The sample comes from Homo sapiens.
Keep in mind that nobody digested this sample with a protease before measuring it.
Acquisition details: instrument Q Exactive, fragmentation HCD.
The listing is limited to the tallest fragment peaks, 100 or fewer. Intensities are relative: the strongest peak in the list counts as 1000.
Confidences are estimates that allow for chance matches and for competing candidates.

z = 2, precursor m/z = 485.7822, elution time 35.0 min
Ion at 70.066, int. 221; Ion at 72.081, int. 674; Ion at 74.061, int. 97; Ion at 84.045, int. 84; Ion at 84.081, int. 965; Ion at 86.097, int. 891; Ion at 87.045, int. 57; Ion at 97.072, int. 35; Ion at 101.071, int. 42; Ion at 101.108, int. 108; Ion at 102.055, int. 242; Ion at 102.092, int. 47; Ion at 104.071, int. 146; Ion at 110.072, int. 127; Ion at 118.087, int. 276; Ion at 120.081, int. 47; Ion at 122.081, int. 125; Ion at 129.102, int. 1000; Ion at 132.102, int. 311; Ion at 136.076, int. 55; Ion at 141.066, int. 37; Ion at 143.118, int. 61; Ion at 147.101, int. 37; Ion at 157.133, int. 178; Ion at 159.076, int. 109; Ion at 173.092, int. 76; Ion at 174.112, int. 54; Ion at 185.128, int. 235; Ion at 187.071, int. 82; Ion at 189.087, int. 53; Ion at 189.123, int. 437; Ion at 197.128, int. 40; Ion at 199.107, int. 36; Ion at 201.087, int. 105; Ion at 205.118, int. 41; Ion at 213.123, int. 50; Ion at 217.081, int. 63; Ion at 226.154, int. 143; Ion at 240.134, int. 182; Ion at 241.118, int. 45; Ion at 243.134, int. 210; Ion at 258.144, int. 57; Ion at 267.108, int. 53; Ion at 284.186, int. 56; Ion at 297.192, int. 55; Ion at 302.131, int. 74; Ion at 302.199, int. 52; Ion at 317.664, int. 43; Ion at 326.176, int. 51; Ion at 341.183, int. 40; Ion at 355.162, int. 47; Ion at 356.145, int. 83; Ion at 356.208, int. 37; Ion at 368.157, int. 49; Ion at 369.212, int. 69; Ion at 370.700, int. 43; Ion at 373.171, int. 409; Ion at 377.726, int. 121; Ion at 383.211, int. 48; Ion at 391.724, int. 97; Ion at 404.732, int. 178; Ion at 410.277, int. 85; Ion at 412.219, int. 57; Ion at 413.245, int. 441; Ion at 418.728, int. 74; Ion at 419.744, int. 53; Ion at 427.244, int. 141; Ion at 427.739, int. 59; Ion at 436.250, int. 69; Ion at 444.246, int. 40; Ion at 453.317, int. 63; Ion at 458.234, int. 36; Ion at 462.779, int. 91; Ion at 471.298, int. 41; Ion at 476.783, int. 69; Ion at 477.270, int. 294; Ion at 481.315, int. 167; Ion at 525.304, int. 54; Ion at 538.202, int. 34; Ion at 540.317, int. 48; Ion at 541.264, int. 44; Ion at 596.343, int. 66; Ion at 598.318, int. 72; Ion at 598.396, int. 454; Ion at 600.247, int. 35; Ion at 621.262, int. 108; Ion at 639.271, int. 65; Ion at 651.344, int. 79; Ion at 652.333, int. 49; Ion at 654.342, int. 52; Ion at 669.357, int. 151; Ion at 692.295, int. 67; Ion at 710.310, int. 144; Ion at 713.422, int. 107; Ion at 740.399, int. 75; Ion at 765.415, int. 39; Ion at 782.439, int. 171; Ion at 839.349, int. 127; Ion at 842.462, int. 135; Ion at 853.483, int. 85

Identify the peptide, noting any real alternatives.
KEDPKALAV [almost certain]

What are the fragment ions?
{"118.087": "y1", "189.123": "y2", "598.396": "y6", "713.422": "y7", "842.462": "y8", "258.144": "b2", "373.171": "b3", "598.318": "b5", "669.357": "b6", "782.439": "b7", "391.724": "b7++", "853.483": "b8", "427.244": "b8++", "240.134": "b2-H2O", "241.118": "b2-NH3", "355.162": "b3-H2O", "356.145": "b3-NH3", "651.344": "b6-H2O", "652.333": "b6-NH3", "326.176": "b6-H2O++", "765.415": "b7-NH3", "383.211": "b7-NH3++", "418.728": "b8-NH3++", "101.108": "a1", "476.783": "prec-H2O++", "477.270": "prec-NH3++", "157.133": "internal-AL-CO", "185.128": "internal-AL", "226.154": "internal-PK", "297.192": "internal-PKA", "341.183": "internal-DPK", "410.277": "internal-PKAL", "412.219": "internal-DPKA", "481.315": "internal-PKALA", "70.066": "imm P", "72.081": "imm V", "84.045": "imm E-H2O", "84.081": "imm K-NH3", "86.097": "imm L/I", "102.055": "imm E"}